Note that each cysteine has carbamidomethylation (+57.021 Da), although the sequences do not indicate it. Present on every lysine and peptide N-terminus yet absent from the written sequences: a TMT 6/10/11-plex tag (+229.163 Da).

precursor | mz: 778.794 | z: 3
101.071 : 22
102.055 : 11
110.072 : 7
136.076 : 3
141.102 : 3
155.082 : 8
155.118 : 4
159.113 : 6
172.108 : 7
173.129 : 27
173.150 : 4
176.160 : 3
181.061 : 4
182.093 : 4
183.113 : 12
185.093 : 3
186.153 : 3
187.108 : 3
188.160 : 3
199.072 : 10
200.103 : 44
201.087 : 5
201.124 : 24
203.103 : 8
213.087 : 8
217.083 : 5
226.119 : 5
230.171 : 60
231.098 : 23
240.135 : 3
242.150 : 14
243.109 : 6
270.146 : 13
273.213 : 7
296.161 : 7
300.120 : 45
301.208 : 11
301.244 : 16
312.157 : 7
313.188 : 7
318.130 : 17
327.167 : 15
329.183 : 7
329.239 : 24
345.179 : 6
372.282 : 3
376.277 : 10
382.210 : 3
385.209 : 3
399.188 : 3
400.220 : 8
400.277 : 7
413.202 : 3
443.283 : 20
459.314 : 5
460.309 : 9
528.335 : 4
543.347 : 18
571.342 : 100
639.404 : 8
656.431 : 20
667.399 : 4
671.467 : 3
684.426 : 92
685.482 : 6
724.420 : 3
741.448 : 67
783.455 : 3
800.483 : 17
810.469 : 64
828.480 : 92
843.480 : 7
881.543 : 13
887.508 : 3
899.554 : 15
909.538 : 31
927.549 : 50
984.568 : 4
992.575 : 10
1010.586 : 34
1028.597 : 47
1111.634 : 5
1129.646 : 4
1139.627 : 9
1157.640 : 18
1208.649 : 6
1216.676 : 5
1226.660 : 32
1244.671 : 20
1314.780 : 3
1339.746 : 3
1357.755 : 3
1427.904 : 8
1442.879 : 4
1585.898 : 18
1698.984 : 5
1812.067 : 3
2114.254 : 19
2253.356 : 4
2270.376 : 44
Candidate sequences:
  AVQSLDKNGVDLLM[Oxidation]K [good]
Modified residues: oxidation on M14 | Explained intensity: 12% | Species: Homo sapiens | Neutral mass: 2333.360 Da | Residues whose order the peaks leave open: S4-D6, K7-N8, G9-D11
Peak annotations: 376.277 -> y1, 301.208 -> b1, 400.277 -> b2, 528.335 -> b3, 843.480 -> b6, 1314.780 -> b8, 1585.898 -> b11, 1698.984 -> b12, 1812.067 -> b13, 459.314 -> y2-CH4SO, 685.482 -> y4-CH4SO, 1427.904 -> y9-CH4SO, 273.213 -> a1, 372.282 -> a2, 101.071 -> Imm-Q, 230.171 -> intact tag

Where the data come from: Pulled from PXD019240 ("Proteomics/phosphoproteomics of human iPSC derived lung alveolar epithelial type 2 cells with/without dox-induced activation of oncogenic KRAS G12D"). The sample comes from Homo sapiens. Conditions of this sample: strain: iPSC line with NKX2-1 GFP and SFTPC tdTomato reporters; material: iPSC-derived alveolar epithelial type 2 cells; genotype: doxycycline-inducible KRAS G12D in AAVS1; extract: whole proteome; tmt mix: doxycycline vs vehicle. The proteins were cleaved with trypsin. MS/MS acquired on Q Exactive HF-X. Processing: isotope clusters collapsed and converted to charge 1; other peaks left as measured.